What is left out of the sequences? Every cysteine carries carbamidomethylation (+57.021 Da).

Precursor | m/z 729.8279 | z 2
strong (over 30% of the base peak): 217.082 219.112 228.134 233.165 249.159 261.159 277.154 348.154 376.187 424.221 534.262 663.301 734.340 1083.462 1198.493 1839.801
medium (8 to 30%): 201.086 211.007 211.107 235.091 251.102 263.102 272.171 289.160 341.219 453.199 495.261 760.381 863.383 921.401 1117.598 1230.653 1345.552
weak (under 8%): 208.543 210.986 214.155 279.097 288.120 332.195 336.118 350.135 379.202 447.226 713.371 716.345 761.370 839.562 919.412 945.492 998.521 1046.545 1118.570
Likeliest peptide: LFDYGEAESASGGR
Estimated confidence: 0.99
Modifications: none | Molecular formula: C62H91N17O24 | Monoisotopic mass: 1457.6423 Da | Precursor mass error: -0.7 ppm | Cleavages seen: 10 of 13 | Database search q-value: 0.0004 | Order taken from the database: Y4-G5, G12-R14
Fragment annotation:
201.086 int EA
217.082 int ES
233.165 a(2)
251.102 int DY-CO
261.159 b(2)
263.102 int FD
279.097 int DY
288.120 int AES
289.160 y(3)
336.118 int DYG
350.135 int YGE
376.187 b(3)
447.226 y(5)
534.262 y(6)
663.301 y(7)
734.340 y(8)
863.383 y(9)
1083.462 b(10)
1198.493 y(12)
1345.552 y(13)

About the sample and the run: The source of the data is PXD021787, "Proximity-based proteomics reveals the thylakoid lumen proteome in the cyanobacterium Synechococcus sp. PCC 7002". Species in the dataset: Synechococcus sp. and Picosynechococcus sp. PCC 7002. APEX2 proximity labelling was used to map the thylakoid lumen proteome of the cyanobacterium Synechococcus sp. PCC 7002. Biotinylated proteins from cells expressing lumen-targeted PsbU-APEX2 were compared with those from cells expressing cytoplasmic GFP-APEX2 (two independent samples each) by label-free proteomics. Sample conditions: strain: PCC 7002; material: cells; medium: A+ medium, 37 °C, continuous light; treatment: biotin-phenol 2.5 mM 30 min then H2O2 10 mM 1 min (APEX2 labelling); extract: streptavidin enrichment of biotinylated proteins, on-bead trypsin digest. Proteolysis was carried out with trypsin. The mass spectrometer used for acquisition was Q Exactive HF-X. Charge deconvolution was applied to those fragments whose charge was readable.